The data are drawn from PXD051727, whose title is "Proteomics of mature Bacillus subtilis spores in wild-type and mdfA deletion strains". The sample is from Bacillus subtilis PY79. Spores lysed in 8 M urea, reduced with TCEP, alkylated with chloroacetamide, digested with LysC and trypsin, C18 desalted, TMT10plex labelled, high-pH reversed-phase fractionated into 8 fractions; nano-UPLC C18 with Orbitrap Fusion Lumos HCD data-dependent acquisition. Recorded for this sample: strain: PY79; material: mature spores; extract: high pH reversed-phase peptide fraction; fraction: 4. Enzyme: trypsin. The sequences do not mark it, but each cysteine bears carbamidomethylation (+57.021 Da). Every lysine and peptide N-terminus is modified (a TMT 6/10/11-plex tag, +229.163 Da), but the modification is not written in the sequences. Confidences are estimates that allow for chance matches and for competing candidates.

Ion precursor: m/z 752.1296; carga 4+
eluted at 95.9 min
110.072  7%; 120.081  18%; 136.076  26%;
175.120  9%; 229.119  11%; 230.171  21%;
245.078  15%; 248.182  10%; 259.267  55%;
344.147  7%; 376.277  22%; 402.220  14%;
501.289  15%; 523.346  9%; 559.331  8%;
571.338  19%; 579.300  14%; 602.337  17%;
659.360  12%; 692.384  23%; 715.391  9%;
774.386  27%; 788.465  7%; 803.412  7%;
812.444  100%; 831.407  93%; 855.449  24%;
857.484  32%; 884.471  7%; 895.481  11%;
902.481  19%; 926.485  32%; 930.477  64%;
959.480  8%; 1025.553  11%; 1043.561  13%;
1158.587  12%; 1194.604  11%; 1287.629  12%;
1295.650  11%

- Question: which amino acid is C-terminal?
  R = arginine.

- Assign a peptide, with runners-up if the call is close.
  GDVTGDGVIDEVFLTGNQM(ox)PGSPLWR [99%]

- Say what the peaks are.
  - 120.081: immonium F
- 175.120: y(1)
- 229.119: int. ID
- 230.171: cleaved tag
- 245.078: int. DE
- 344.147: int. DEV
- 402.220: b(2)
- 501.289: b(3)
- 571.338: y(4)
- 602.337: b(4)
- 659.360: b(5)
- 715.391: y(6)
- 774.386: b(6)
- 803.412: a(7)
- 812.444: y(7)
- 831.407: b(7)
- 895.481: y(8)-CH4SO
- 902.481: a(8)
- 930.477: b(8)
- 959.480: y(8)
- 1025.553: b(9)-H2O
- 1043.561: b(9)
- 1158.587: b(10)
- 1194.604: y(11)-CH4SO
- 1287.629: b(11)
- 1295.650: y(12)-CH4SO

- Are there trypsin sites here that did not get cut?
  Missed sites: 0.

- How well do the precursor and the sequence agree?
  The m/z calculates to 752.1274, so the error is +3.0 ppm.

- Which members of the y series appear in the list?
  y1, y4, y6, y7 and y8.

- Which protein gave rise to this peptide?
  Uncharacterized protein YybI (yybI, P37495), residues 41 to 66.